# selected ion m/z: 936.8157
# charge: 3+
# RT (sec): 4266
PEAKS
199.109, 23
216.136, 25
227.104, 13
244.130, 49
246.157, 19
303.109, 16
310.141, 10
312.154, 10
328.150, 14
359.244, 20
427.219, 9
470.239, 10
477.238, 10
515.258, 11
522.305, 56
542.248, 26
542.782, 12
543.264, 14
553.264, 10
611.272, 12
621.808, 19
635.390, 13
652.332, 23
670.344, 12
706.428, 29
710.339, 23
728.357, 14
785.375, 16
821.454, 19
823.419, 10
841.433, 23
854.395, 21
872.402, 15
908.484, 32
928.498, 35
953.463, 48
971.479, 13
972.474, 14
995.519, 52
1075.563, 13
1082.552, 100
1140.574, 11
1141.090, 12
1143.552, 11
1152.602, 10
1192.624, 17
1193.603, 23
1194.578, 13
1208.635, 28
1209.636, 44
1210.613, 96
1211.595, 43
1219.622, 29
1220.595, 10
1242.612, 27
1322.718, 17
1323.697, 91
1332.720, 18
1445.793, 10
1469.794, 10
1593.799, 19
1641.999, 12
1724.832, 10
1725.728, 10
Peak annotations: 199.109 is int. PE-CO | 216.136 is a2 | 227.104 is int. PE | 244.130 is b2 | 246.157 is y2 | 310.141 is int. PET-H2O | 328.150 is int. PET | 359.244 is y3 | 427.219 is int. PETV | 522.305 is y4 | 542.248 is int. PETVD | 553.264 is b5-H2O | 635.390 is y5 | 652.332 is b6-H2O | 670.344 is b6 | 706.428 is y6 | 785.375 is b7 | 821.454 is y7 | 823.419 is y23+++ | 854.395 is b8-H2O | 872.402 is b8 | 908.484 is y8 | 953.463 is b9-H2O | 971.479 is b9 | 972.474 is b9 isotope | 995.519 is y9 | 1082.552 is y10 | 1210.613 is y11 | 1323.697 is y12
Likeliest peptide: [+57.0215]-VSPETVDSVIMGNVLQSSSDAIYLAR, favoured
Precursor neutral mass: 2807.425 Da

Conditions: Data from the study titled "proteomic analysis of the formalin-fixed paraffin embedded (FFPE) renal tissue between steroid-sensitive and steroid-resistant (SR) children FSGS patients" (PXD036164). The sample material stems from Homo sapiens. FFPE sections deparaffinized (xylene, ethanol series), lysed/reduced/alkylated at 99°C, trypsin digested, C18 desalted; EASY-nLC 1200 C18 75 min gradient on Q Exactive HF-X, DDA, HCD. Conditions of this sample: material: kidney biopsy, formalin-fixed paraffin-embedded; clinical group: focal segmental glomerulosclerosis (children). Digestion was done with trypsin. Which fragmentation method? HCD.